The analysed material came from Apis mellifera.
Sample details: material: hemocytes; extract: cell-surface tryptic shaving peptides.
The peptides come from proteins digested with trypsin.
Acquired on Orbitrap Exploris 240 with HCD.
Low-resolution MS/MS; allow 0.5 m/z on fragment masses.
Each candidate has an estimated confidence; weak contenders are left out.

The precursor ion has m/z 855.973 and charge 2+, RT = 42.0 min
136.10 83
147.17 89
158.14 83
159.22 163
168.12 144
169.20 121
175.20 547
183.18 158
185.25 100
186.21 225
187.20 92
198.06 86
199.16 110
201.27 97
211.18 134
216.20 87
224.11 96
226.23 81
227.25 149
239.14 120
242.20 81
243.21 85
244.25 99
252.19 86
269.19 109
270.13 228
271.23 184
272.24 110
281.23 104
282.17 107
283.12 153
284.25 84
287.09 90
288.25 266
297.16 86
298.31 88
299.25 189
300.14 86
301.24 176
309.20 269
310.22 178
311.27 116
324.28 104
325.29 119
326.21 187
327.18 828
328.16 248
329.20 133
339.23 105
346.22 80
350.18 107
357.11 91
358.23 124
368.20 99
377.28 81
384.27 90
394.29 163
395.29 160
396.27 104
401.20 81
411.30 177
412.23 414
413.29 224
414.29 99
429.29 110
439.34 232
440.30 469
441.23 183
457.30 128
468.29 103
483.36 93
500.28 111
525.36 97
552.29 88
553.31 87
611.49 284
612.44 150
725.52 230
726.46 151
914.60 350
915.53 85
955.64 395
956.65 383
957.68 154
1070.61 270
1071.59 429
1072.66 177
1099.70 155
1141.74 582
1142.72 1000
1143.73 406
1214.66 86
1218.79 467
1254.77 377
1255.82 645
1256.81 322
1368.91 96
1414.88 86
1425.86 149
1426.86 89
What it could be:
1. QGTGLIADTENPLILR (0.99)
Chemical formula: C74H127N21O25 | Intensity explained: 34% | Bonds covered: 11 of 15 | Source protein: Dolichyl-diphosphooligosaccharide--protein glycosyltransferase 48 kDa subunit (552051, A0A7M7IM62) | Specificity: one end was not made by the enzyme
Interpreted peaks: 158.14 [a2 or y1-NH3] | 168.12 [b2-H2O] | 175.20 [y1] | 186.21 [b2] | 269.19 [b3-H2O] | 270.13 [b3-NH3] | 287.09 [b3] | 288.25 [y2] | 326.21 [b4-H2O] | 327.18 [b4-NH3] | 384.27 [y3-NH3] | 401.20 [y3] | 429.29 [a5] | 439.34 [b5-H2O] | 440.30 [b5-NH3] | 441.23 [b5-NH3 13C] | 457.30 [b5] | 552.29 [b6-H2O] | 611.49 [y5] | 612.44 [y5 13C] | 725.52 [y6] | 955.64 [y8] | 1070.61 [y9] | 1141.74 [y10] | 1254.77 [y11]